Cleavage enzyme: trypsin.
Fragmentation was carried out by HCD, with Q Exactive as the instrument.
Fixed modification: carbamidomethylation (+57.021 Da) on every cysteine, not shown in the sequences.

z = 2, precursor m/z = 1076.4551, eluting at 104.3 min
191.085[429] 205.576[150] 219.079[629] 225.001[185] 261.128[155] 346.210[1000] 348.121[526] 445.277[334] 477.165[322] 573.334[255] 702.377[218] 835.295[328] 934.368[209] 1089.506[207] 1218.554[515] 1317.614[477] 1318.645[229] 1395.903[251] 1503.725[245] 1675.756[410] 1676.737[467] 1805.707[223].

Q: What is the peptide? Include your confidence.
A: M[+15.9949]AEEN[+0.9840]GWVEEEEEQVKAQ [0.95]

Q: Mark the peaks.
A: y3 346.21 | b2 219.08 | b3 348.12 | y10 1218.55 | y11 1317.61 | a2 191.09 | y14 1675.76 | y4 445.28 | b7 835.30 | b4 477.17 | y5 573.33 | y6 702.38 | b8 934.37 | y9 1089.51

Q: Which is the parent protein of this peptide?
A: Ferredoxin oxidoreductase gamma subunit (forG2, O67231), residues 213 to 230.

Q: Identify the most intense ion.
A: The m/z 346.210 peak is y3, meaning the last 3 residues (KAQ), charge 1+.